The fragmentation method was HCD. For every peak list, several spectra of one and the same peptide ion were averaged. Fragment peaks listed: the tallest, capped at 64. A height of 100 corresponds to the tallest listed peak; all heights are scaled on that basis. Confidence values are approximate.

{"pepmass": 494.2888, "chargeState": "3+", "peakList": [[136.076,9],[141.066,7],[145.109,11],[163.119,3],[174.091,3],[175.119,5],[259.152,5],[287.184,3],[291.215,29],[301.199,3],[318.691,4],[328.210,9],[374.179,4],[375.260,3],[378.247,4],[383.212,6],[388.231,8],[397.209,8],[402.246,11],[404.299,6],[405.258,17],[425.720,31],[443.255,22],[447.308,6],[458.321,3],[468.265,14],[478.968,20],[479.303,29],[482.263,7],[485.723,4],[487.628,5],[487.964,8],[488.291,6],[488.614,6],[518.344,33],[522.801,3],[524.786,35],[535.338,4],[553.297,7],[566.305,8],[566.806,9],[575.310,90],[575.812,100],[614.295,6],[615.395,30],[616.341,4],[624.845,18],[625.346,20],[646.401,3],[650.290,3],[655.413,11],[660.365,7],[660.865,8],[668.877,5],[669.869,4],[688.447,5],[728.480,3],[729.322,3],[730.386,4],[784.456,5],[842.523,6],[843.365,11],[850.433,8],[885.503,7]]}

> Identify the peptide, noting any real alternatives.
[+144.1021]-K[+144.1021]SC[+57.0215]EGILNK[+144.1021] (confident, 99%)

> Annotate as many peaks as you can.
intact tag 145.109 | y1 291.215 | y2-NH3 388.231 | b4 2+ 397.209 | y2 405.258 | b5 2+ 425.720 | b6 2+ 482.263 | precursor-H2O 3+ 488.291 | precursor-NH3 3+ 488.614 | y3 518.344 | y5 688.447 | b5 850.433

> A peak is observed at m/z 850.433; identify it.
Identity of m/z 850.433: b5 - the first 5 residues (KSCEG), charge 1+.

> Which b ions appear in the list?
b4, b5 and b6.